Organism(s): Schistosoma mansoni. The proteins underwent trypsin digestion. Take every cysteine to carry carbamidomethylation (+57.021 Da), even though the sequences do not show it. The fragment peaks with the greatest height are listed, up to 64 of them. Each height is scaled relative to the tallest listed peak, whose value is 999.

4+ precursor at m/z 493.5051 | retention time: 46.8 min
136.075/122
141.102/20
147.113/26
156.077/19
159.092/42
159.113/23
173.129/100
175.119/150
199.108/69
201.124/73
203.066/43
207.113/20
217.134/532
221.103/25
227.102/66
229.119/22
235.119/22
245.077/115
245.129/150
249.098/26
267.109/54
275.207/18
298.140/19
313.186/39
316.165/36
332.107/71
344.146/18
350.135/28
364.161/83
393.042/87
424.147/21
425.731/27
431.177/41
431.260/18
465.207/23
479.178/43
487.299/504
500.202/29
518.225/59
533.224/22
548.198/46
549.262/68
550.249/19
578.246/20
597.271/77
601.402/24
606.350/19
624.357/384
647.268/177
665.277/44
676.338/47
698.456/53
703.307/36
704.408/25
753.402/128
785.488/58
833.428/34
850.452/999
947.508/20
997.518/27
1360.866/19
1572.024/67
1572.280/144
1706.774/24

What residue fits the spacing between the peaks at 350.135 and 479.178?
The peaks are 129.043 apart, matching glutamate (E) with residue mass 129.043.

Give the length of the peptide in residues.
17 residues.

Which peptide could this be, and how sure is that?
FSDEVSVIPFPEHPSKR
P(correct): 99%

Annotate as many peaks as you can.
850.452 = y7, 217.134 = int(PF-CO), 487.299 = y4, 624.357 = y5, 647.268 = b6-H2O, 245.129 = int(PF), 175.119 = y1, 753.402 = y6, 245.077 = int(DE), 364.161 = int(PEH), 201.124 = int(EV-CO), 332.107 = int(SDE), 199.108 = int(PE-CO), 227.102 = int(PE), 267.109 = int(EH), 676.338 = int(PEHPSK), 665.277 = b6, 203.066 = int(SD), 479.178 = b4, 431.177 = int(SDEV), 313.186 = int(PSK), 833.428 = y7-NH3, 350.135 = b3, 425.731 = y7^2, 997.518 = y8, 249.098 = int(EH-H2O), 229.119 = int(EV), 235.119 = int(HP), 578.246 = b5, 207.113 = a2, 606.350 = y5-H2O, 550.249 = a5, 344.146 = int(DEV)

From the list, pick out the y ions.
y1, y4, y5, y6, y7 and y8.

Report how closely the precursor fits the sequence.
The theoretical m/z is 493.5047, which gives an error of +0.8 ppm.

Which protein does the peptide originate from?
Leucine aminopeptidase 1 (D6BNU4), residues 54 to 70; the same sequence is also encoded elsewhere (other genes: 2).

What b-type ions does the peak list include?
b3, b4, b5 and b6.